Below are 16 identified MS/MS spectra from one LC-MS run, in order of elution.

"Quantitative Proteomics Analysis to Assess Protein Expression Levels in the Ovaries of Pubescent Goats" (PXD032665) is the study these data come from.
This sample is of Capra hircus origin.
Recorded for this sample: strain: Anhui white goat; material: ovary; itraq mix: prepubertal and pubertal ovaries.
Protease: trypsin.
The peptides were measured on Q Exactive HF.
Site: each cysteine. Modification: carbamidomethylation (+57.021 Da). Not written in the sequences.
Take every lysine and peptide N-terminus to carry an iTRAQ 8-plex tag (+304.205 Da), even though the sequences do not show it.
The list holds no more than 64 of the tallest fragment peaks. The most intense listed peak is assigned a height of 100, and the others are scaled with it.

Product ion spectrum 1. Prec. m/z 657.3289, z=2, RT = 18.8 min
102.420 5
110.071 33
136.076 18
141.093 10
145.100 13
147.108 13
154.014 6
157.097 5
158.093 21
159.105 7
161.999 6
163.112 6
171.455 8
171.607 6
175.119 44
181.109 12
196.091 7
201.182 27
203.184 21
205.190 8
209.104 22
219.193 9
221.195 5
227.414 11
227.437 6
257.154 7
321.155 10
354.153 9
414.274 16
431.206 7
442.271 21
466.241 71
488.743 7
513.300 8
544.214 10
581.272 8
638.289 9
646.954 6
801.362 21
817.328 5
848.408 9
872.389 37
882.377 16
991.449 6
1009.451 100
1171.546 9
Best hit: HAYGDQYR (prob. 99%)
Calculated mass: 1312.6467 Da
Species: Capra hircus
Neutral mass: 1312.643 Da
Residues whose order the peaks leave open: A2-Y3
What each peak is: immonium H = 110.071, immonium Y = 136.076, y1-NH3 = 158.093, y1 = 175.119, y2-NH3 = 321.155, a1 = 414.274, b1 = 442.271, y3 = 466.241, b6++ = 488.743, y4 = 581.272, y5 = 638.289, y7 = 872.389

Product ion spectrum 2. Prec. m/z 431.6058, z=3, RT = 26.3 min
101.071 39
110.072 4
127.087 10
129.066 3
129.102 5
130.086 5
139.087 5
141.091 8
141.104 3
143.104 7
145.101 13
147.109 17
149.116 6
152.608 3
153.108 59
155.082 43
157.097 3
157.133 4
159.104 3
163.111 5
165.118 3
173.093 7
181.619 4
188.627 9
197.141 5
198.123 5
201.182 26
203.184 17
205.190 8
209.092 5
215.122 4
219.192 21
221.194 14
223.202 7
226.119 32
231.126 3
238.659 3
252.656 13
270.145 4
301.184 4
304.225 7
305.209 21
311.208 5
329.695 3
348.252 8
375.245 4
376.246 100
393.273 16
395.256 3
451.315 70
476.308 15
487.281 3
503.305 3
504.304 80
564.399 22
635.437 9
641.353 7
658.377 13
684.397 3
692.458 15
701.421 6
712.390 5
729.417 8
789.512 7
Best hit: AQPGALK (prob. 99%)
Calculated mass: 1291.8073 Da
Species: Capra hircus
Neutral mass: 1291.796 Da
Residues whose order the peaks leave open: none
What each peak is: immonium Q = 101.071, int PG-CO = 127.087, int GA = 129.066, int PG = 155.082, int QP-CO = 198.123, int QP = 226.119, intact tag = 305.209, a1 = 348.252, b1 = 376.246, y5++ = 395.256, y1 = 451.315, a2 = 476.308, b2-NH3 = 487.281, b2 = 504.304, y2 = 564.399, y3 = 635.437, b4-NH3 = 641.353, b4 = 658.377, y4 = 692.458, a5 = 701.421, b5-NH3 = 712.390, b5 = 729.417, y5 = 789.512

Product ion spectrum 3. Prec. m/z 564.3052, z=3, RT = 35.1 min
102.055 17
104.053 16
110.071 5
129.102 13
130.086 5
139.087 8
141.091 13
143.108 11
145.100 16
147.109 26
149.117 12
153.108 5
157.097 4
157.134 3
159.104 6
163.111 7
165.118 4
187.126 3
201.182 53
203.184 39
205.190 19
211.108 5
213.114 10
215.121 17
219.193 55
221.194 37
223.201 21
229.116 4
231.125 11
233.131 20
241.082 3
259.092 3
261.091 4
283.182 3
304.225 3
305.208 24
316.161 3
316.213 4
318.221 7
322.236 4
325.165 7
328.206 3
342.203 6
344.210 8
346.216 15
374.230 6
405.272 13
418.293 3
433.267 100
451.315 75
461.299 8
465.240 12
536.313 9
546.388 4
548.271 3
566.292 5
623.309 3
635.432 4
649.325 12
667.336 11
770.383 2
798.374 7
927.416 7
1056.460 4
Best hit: CTTMEEALK (prob. 99%)
Calculated mass: 1689.8891 Da
Species: Capra hircus
Neutral mass: 1689.894 Da
Residues whose order the peaks leave open: A7-L8
What each peak is: immonium E = 102.055, immonium M = 104.053, intact tag = 305.208, y3++ = 318.221, y4-NH3++ = 374.230, y1 = 451.315, b1 = 465.240, y2-H2O = 546.388, b2-H2O = 548.271, b2 = 566.292, y3 = 635.432, b3-H2O = 649.325, b3 = 667.336, a4 = 770.383, b4 = 798.374, b5 = 927.416, b6 = 1056.460

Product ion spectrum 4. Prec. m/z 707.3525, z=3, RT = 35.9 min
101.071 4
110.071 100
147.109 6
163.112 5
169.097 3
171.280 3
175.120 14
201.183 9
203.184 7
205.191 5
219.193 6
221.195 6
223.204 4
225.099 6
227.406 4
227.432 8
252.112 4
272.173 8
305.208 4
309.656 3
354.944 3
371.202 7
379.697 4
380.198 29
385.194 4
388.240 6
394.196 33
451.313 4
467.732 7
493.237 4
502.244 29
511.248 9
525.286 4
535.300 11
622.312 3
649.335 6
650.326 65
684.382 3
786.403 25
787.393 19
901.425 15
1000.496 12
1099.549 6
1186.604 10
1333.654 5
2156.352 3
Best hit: TEDHFSVVDFNHNVR (prob. 99%)
Calculated mass: 2119.0390 Da
Species: Capra hircus
Neutral mass: 2119.036 Da
Residues whose order the peaks leave open: T1-E2, F10-N11, H12-V14
What each peak is: immonium H = 110.071, y1 = 175.120, y3-NH3 = 371.202, b4-H2O++ = 385.194, b4++ = 394.196, b5++ = 467.732, b6-H2O++ = 502.244, b6++ = 511.248, y4 = 525.286, b2 = 535.300, y5-NH3 = 622.312, b3 = 650.326, y6 = 786.403, b4 = 787.393, y7 = 901.425, y8 = 1000.496, y9 = 1099.549, y10 = 1186.604, y11 = 1333.654

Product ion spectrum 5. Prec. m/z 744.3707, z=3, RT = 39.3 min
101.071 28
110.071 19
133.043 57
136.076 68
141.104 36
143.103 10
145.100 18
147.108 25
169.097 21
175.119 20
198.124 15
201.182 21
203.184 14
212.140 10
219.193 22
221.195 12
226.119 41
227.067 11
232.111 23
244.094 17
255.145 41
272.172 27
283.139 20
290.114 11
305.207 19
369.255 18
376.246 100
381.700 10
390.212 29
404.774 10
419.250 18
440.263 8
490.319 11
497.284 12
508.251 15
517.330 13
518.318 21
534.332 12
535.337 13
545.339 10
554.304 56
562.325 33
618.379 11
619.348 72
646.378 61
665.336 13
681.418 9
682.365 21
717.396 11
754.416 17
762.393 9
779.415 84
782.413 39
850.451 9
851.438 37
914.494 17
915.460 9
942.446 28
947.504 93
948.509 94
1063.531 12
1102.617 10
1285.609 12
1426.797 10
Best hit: AWGYCVQDPAPQGGPAPR (prob. 99%)
Calculated mass: 2230.0896 Da
Neutral mass: 2230.090 Da
Residues whose order the peaks leave open: V6-D8, P15-A16
What each peak is: immonium Q = 101.071, immonium C(cam) = 133.043, immonium Y = 136.076, int PA-CO = 141.104, int PA = 169.097, y1 = 175.119, int PQ-CO = 198.124, int PQ = 226.119, int QD = 244.094, y2-NH3 = 255.145, y2 = 272.172, int PQG = 283.139, b1 = 376.246, y8-NH3++ = 381.700, y8++ = 390.212, y4 = 440.263, y5 = 497.284, int PAPQGG = 508.251, a2 = 534.332, y6 = 554.304, b2 = 562.325, b3 = 619.348, y7-NH3 = 665.336, y7 = 682.365, a4 = 754.416, y8-NH3 = 762.393, y8 = 779.415, b4 = 782.413, y9 = 850.451, b5 = 942.446, y10 = 947.504, y10 isotope = 948.509

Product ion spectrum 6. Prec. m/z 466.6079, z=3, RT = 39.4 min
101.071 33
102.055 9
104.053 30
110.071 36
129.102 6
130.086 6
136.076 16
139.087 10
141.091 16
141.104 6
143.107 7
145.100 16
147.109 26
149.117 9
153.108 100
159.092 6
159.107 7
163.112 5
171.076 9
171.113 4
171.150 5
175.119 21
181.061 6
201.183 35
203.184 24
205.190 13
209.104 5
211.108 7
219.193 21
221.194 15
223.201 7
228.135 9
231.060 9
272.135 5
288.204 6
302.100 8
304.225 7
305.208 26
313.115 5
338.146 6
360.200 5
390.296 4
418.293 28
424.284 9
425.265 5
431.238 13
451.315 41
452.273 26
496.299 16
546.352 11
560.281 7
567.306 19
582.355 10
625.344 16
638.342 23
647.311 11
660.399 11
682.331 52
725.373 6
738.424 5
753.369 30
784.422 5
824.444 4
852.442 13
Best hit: LQNIEAHLR (prob. 99%)
Calculated mass: 1396.8094 Da
Neutral mass: 1396.802 Da
Residues whose order the peaks leave open: none
What each peak is: immonium Q = 101.071, immonium E = 102.055, immonium H = 110.071, y1 = 175.119, y2 = 288.204, a1 = 390.296, b1 = 418.293, y3 = 425.265, y4 = 496.299, b2 = 546.352, y5 = 625.344, b3 = 660.399, y6 = 738.424
Likely co-fragmented peptide: FADLSEAANR, charge 3, m/z 466.58; its peaks: y3 = 360.200, y4 = 431.238, y5 = 560.281, b3 = 638.342, y6 = 647.311

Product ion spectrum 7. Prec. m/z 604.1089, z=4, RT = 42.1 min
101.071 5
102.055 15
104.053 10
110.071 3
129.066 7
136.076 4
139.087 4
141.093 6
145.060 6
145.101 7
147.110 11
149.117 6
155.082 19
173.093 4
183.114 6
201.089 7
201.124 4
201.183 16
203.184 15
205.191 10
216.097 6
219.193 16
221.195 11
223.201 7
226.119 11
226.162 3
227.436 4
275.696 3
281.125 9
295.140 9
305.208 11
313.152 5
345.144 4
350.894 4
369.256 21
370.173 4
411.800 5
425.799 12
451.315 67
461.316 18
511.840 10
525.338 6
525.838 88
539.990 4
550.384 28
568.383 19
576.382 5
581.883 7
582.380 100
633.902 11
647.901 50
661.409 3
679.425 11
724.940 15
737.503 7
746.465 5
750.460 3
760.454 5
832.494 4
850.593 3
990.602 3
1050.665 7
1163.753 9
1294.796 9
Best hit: KIAELMPGASGAEVK (prob. 99%)
Calculated mass: 2412.4178 Da
Species: Capra hircus
Neutral mass: 2412.406 Da
Residues whose order the peaks leave open: P7-G8, S10-G11
What each peak is: int GA-CO = 101.071, immonium E = 102.055, immonium M = 104.053, int GA = 129.066, int SG = 145.060, int PG = 155.082, int GAS = 216.097, int PGA = 226.119, y1++ = 226.162, y2++ = 275.696, intact tag = 305.208, b1++ = 369.256, int PGASG = 370.173, b2++ = 425.799, y1 = 451.315, b3++ = 461.316, b4++ = 525.838, y2 = 550.384, b5++ = 582.380, b6++ = 647.901, y3-H2O = 661.409, y3 = 679.425, b8++ = 724.940, b1 = 737.503, y4 = 750.460, b9++ = 760.454, b2 = 850.593, b4 = 1050.665, b5 = 1163.753, b6 = 1294.796

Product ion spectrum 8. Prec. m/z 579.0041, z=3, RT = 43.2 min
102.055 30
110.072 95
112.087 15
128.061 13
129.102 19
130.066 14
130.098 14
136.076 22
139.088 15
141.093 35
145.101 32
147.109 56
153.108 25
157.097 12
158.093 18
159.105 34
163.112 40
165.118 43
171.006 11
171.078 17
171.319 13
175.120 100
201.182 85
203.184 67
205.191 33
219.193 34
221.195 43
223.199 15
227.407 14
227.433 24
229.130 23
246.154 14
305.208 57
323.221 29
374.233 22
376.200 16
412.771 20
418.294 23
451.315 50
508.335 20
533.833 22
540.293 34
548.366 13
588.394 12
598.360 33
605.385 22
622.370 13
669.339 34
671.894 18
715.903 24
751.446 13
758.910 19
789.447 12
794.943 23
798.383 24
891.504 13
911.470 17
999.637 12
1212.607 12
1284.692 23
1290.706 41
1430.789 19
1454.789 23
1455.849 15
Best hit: SKLEEFFAR (prob. 99%)
Calculated mass: 1733.9926 Da
Species: Capra hircus
Neutral mass: 1733.990 Da
Residues whose order the peaks leave open: S1-K2
What each peak is: immonium E = 102.055, immonium R-NH3 = 112.087, y1-NH3 = 158.093, y1 = 175.120, y2-NH3 = 229.130, y2 = 246.154, y3-NH3 = 376.200, b2++ = 412.771, b4++ = 533.833, y4 = 540.293, b5++ = 598.360, y5 = 669.339, b6++ = 671.894, y6 = 798.383, y7 = 911.470

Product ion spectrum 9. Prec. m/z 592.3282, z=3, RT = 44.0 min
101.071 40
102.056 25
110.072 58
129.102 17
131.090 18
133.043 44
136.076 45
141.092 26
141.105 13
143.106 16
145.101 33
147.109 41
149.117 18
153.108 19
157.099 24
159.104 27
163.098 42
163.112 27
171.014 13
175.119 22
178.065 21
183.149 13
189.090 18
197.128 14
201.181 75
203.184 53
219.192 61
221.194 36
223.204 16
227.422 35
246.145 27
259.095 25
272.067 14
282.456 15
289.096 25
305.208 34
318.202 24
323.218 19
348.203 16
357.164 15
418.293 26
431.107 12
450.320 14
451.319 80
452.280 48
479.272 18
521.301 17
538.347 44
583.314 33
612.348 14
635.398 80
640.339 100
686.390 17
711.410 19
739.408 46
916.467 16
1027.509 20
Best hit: FMGVCQLPSK (prob. 99%)
Calculated mass: 1773.9731 Da
Neutral mass: 1773.963 Da
Residues whose order the peaks leave open: C5-Q6
What each peak is: immonium Q = 101.071, immonium C(cam) = 133.043, y3++ = 318.202, y1 = 451.319, b1 = 452.280, y2 = 538.347, b2 = 583.314, a3 = 612.348, y3 = 635.398, b3 = 640.339, a4 = 711.410, b4 = 739.408, b6 = 1027.509

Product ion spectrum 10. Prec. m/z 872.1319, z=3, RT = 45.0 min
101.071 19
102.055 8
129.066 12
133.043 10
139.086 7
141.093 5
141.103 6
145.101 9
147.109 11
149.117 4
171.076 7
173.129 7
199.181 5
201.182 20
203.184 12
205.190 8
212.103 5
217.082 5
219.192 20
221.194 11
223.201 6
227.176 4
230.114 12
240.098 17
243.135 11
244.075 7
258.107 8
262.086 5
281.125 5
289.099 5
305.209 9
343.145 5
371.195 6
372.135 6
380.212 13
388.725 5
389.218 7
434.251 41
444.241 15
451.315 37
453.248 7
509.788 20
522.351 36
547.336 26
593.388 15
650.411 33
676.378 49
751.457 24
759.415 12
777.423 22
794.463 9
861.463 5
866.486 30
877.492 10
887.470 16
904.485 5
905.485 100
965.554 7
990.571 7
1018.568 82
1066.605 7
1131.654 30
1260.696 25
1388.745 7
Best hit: ELETQLLEQCTVDTGAAK (prob. 99%)
Calculated mass: 2613.3781 Da
Species: Capra hircus
Neutral mass: 2613.374 Da
Residues whose order the peaks leave open: none
What each peak is: immonium Q = 101.071, immonium E = 102.055, int GA = 129.066, immonium C(cam) = 133.043, int LL-CO = 199.181, int TQ-H2O = 212.103, int DT = 217.082, int LL = 227.176, int TQ = 230.114, int EQ-H2O = 240.098, int LE = 243.135, int CT-H2O = 244.075, int EQ = 258.107, int CT = 262.086, intact tag = 305.209, b1 = 434.251, y1 = 451.315, y2 = 522.351, b2 = 547.336, y3 = 593.388, y4 = 650.411, b3 = 676.378, y5 = 751.457, b4-H2O = 759.415, b4 = 777.423, y6 = 866.486, a5 = 877.492, b5-H2O = 887.470, b5 = 905.485, y7 = 965.554, a6 = 990.571, b6 = 1018.568, y8 = 1066.605, b7 = 1131.654, b8 = 1260.696, b9 = 1388.745

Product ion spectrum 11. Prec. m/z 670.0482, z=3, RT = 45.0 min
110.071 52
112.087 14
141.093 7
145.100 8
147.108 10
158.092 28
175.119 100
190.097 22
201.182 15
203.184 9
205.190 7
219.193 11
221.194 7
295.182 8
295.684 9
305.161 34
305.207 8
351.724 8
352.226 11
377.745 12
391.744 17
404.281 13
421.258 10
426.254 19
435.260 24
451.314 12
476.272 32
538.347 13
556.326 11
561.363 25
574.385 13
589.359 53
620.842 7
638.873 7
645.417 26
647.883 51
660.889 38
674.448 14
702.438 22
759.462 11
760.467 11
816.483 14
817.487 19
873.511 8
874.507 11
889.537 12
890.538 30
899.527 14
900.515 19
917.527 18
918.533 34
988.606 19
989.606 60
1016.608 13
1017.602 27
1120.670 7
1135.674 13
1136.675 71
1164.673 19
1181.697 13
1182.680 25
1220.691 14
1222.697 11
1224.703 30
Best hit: VLGAHSLEEMVSK (prob. 99%)
Calculated mass: 2007.1284 Da
Neutral mass: 2007.123 Da
Residues whose order the peaks leave open: L2-G3, L7-E8, M10-V11
What each peak is: immonium H = 110.071, b5++ = 391.744, b1 = 404.281, b6-H2O++ = 426.254, b6++ = 435.260, y1 = 451.314, y2 = 538.347, b8++ = 556.326, b3 = 574.385, b9++ = 620.842, b4 = 645.417

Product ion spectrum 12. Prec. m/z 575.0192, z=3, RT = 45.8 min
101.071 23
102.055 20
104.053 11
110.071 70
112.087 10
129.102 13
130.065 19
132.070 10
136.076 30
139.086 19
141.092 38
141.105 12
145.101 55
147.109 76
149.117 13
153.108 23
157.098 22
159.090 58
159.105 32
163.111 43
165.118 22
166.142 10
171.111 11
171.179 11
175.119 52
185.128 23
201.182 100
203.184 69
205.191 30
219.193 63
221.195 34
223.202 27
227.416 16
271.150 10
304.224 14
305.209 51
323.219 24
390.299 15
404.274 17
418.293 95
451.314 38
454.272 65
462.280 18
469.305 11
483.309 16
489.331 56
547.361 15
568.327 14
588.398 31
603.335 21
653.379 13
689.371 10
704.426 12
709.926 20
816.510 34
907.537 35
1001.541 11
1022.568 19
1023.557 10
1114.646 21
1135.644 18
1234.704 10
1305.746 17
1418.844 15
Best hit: LAVLDWNKR (prob. 99%)
Calculated mass: 1722.0402 Da
Species: Capra hircus
Neutral mass: 1722.036 Da
Residues whose order the peaks leave open: W6-K8
What each peak is: immonium R-NH3 = 112.087, immonium W = 159.090, y1 = 175.119, intact tag = 305.209, a1 = 390.299, b1 = 418.293, y4++ = 454.272, b2 = 489.331, y6++ = 568.327, b3 = 588.398, y8++ = 653.379, y3-NH3 = 704.426, b5 = 816.510, y4 = 907.537, y5 = 1022.568, y6 = 1135.644, y7 = 1234.704, y8 = 1305.746

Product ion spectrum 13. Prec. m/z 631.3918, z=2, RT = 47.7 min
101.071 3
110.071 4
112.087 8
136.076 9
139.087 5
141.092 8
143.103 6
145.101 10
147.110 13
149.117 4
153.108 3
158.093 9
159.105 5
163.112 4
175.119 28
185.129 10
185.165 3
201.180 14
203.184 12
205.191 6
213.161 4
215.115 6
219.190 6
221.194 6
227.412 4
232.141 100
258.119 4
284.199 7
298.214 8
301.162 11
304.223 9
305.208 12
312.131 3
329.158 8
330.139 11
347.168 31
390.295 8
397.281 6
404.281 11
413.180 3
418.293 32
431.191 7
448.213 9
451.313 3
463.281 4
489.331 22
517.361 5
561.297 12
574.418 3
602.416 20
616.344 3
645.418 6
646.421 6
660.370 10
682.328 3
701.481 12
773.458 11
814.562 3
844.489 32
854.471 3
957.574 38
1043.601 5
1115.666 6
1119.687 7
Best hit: IALVITDGR (prob. 99%)
Calculated mass: 1260.7708 Da
Neutral mass: 1260.769 Da
Residues whose order the peaks leave open: none
What each peak is: immonium R-NH3 = 112.087, y1-NH3 = 158.093, y1 = 175.119, int AL = 185.129, int LV-CO = 185.165, int LV = 213.161, y2-NH3 = 215.115, y2 = 232.141, int ALV = 284.199, y3-H2O = 329.158, y3-NH3 = 330.139, y3 = 347.168, a1 = 390.295, int ALVI = 397.281, b1 = 418.293, y4-NH3 = 431.191, y4 = 448.213, b2 = 489.331, y5 = 561.297, a3 = 574.418, b3 = 602.416, y6 = 660.370, b4 = 701.481, y7 = 773.458, b5 = 814.562, y8 = 844.489

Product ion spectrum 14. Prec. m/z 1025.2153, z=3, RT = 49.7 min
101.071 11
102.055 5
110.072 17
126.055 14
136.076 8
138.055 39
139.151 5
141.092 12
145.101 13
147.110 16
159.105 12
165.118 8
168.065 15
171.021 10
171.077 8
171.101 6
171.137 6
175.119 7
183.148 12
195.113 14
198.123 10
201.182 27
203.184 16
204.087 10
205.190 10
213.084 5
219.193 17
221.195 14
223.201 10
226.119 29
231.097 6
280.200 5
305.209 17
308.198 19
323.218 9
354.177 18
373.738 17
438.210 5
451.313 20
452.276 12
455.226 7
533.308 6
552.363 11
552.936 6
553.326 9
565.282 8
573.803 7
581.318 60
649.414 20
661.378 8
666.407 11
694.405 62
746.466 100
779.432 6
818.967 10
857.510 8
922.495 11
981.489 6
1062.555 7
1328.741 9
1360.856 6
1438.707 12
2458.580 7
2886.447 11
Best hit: FELPMGTTEQPPLPQQTQPPTK (prob. 90%)
Calculated mass: 3072.6415 Da
Species: Capra hircus
Neutral mass: 3072.624 Da
Residues whose order the peaks leave open: P4-M5, G6-Q10, P11-L13, P14-Q18
What each peak is: immonium Q = 101.071, immonium E = 102.055, int PP = 195.113, int QP-CO = 198.123, int TE-H2O = 213.084, int QP = 226.119, int TE = 231.097, intact tag = 305.209, int PQQ = 354.177, y4++ = 373.738, y1 = 451.313, b1 = 452.276, int PPLPQ = 533.308, y2 = 552.363, a2 = 553.326, b2 = 581.318, y3 = 649.414, a3 = 666.407, b3 = 694.405, y4 = 746.466, b5 = 922.495, b7-H2O = 1062.555, y9 = 1328.741, b10 = 1438.707

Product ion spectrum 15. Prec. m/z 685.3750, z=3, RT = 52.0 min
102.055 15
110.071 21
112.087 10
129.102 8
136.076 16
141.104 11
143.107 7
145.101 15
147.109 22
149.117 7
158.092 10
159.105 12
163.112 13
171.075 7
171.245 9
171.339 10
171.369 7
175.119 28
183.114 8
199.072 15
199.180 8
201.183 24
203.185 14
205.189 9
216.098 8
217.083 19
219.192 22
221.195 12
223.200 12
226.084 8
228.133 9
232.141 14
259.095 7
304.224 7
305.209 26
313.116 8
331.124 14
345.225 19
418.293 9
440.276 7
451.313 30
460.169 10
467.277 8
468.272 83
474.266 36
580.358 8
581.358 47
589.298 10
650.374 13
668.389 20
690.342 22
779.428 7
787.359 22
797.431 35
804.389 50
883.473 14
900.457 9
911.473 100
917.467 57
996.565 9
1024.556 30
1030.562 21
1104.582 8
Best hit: YISENLIINTDELGR (prob. 99%)
Calculated mass: 2053.0998 Da
Neutral mass: 2053.103 Da
Residues whose order the peaks leave open: none
What each peak is: immonium E = 102.055, immonium R-NH3 = 112.087, immonium Y = 136.076, y1-NH3 = 158.092, y1 = 175.119, int SE-H2O = 199.072, int NT = 216.098, int SE = 217.083, int NL = 228.133, y2 = 232.141, int SEN-H2O = 313.116, int SEN = 331.124, y3 = 345.225, a1 = 440.276, int NTDE = 460.169, b1 = 468.272, y4 = 474.266, b2 = 581.358, y5 = 589.298, b3-H2O = 650.374, b3 = 668.389, y6 = 690.342, b4-H2O = 779.428, y7-NH3 = 787.359, b4 = 797.431, y7 = 804.389, y8-NH3 = 900.457, b5 = 911.473, y8 = 917.467, a6 = 996.565, b6 = 1024.556, y9 = 1030.562

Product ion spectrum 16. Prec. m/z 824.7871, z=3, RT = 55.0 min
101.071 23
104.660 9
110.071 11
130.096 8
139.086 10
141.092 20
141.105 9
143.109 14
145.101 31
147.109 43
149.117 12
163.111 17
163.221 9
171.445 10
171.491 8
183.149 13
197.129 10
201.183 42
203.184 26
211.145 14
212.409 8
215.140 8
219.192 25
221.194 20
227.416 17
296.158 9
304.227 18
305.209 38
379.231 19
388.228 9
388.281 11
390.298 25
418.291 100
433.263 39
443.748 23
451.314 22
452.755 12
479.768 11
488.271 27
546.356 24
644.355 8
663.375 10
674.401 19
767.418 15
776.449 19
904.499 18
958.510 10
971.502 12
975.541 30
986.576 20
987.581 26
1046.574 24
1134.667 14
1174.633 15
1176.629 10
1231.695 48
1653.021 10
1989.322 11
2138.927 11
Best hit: QIQTEAAQLLTGFSDKN (prob. 99%)
Calculated mass: 2471.3481 Da
Neutral mass: 2471.339 Da
Residues whose order the peaks leave open: T4-E5, L9-T11, G12-F13, S14-N17
What each peak is: immonium Q = 101.071, intact tag = 305.209, b1 = 433.263, b2 = 546.356, y3-NH3 = 663.375, b3 = 674.401, y4 = 767.418, b5 = 904.499, b6-NH3 = 958.510, y6 = 971.502, b6 = 975.541, b7 = 1046.574, b8 = 1174.633